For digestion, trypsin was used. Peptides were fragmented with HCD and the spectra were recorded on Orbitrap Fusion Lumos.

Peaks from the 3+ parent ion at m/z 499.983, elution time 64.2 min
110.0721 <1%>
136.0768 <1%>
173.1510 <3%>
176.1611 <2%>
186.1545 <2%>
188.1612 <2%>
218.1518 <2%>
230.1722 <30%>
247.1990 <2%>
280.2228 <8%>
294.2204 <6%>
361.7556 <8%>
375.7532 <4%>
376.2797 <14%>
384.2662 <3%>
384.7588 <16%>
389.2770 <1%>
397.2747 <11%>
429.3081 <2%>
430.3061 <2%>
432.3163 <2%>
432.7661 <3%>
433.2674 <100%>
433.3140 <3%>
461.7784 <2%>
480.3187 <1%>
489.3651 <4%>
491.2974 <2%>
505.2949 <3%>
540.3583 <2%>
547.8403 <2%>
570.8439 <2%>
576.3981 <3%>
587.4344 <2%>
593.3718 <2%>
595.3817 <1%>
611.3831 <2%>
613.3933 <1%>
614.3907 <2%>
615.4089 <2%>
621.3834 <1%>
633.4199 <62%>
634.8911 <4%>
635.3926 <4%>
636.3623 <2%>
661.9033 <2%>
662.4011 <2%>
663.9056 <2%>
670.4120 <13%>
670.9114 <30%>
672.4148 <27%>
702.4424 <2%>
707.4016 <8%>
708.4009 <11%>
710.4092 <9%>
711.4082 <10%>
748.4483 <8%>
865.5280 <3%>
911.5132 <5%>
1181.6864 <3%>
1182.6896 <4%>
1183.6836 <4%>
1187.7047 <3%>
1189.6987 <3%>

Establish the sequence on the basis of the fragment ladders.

The precursor sits at m/z 499.983 with charge 3+, so the neutral mass is 1496.927 Da.

y ions read from the C-terminal end; the starting point is water plus a proton (19.018):
y1 376.2797: +357.2619 = K(+229.16)
y2 489.3651: +113.0854 = L/I
y3 576.3981: +87.0330 = S
y4 633.4199: +57.0218 = G
y5 748.4483: +115.0284 = tentatively D
y6 911.5132: +163.0649 = Y
The gap from the last y ion to the whole peptide (MH+) is 586.42, which corresponds to K(+229.16) with the terminal +229.16

Reading from the N-terminal end, the b series starts at a proton (1.007):
b1 587.4344: +586.4271 = K(+229.16) with the terminal +229.16
b3 865.5280: +278.0936 = a gap consistent with D + Y, or F + M, or M + M(+15.99)

From these steps alone: [+229.1629]-K[+229.1629]Y[115.0284]GSLK[+229.1629]. Mass does not tell L from I, so L stands for either.

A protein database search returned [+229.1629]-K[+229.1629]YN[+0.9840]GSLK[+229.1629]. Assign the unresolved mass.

N[+0.9840] accounts for the 115.0284 gap (calc. 115.027).
Peptide mass: 1496.917 Da (calculated).

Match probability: 0.99
Annotation:
mz,ion
376.2797,y1 +K[+229.1629]
489.3651,y2 +L
576.3981,y3 +S
633.4199,y4 +G
748.4483,y5 +N[+0.9840]
911.5132,y6 +Y
587.4344,b1 +[+229.1629]-K[+229.1629]
294.2204,b1++
375.7532,b2++ +Y
865.5280,b3 +N[+0.9840]
433.2674,b3++
461.7784,b4++ +G
505.2949,b5++ +S
615.4089,y4-H2O
136.0768,imm. Y
230.1722,intact tag